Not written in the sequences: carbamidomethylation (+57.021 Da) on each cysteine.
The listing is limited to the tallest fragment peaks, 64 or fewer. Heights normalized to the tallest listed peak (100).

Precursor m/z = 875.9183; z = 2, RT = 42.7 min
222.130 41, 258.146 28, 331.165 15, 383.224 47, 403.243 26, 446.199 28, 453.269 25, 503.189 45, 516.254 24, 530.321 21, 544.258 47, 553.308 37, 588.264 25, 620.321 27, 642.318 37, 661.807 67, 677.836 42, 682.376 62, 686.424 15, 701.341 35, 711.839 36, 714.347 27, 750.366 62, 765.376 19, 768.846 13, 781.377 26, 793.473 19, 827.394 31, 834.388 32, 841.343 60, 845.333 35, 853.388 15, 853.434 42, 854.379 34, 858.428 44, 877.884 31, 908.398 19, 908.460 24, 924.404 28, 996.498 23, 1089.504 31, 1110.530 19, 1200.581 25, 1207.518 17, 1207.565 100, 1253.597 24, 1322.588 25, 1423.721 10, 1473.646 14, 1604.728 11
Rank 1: LTDVDPSVAQHYYDK (very strong)
Monoisotopic mass: 1749.8210 Da; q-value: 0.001; Order not shown by the fragments: L1-T2, D3-V4, S7-V8, Q10-H11, Y12-D14
What each peak is: int(SVA) (258.146); b5+ (544.258); y4+ (588.264); y11++ (661.807); y13++ (768.846); b8+ (827.394); y6+ (853.388); y7+ (924.404); y9+ (1110.530); y10+ (1207.565); y11+ (1322.588); b14+ (1604.728)

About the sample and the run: The digesting enzyme was trypsin. Instrument for these spectra: timsTOF Pro.